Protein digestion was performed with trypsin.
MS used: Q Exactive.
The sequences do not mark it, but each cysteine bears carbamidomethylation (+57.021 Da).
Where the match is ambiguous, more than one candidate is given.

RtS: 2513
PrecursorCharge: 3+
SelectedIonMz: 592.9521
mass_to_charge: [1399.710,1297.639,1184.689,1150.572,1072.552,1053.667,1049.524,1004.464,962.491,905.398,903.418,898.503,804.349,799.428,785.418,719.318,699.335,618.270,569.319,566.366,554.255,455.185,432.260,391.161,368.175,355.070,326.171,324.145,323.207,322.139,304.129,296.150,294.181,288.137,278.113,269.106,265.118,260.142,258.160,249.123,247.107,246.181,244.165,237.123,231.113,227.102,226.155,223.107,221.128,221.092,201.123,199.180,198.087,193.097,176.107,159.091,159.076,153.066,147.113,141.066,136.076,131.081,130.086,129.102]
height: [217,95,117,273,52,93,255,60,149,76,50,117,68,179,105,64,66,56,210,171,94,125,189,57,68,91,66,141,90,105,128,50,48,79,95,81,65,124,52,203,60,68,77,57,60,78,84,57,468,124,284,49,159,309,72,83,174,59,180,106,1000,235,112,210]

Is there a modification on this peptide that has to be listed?
None.

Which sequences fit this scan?
ASGYTFTSYVMHWVK
Match confidence: high

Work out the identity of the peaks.
y(1)-18 (129.102) | y(1)-17 (130.086) | a(2) (131.081) | immonium Y (136.076) | b(2)-18 (141.066) | y(1) (147.113) | b(2) (159.076) | immonium W (159.091) | int(GY-28) (193.097) | b(3)-18 (198.087) | int(GY) (221.092) | int(TF-28) (221.128) | int(TF-18) (231.113) | int(YT-28) (237.123) | y(2) (246.181) | int(YT-18) (247.107) | int(TF) (249.123) | int(YT) (265.118) | int(MH) (269.106) | int(HW-28) (296.150) | int(GYT-18) (304.129) | int(GYT) (322.139) | int(HW) (324.145) | int(VMH) (368.175) | y(3) (432.260) | int(MHW) (455.185) | int(VMHW) (554.255) | y(4) (569.319) | y(6) (799.428) | y(7) (962.491) | y(8) (1049.524) | y(9) (1150.572) | y(10) (1297.639)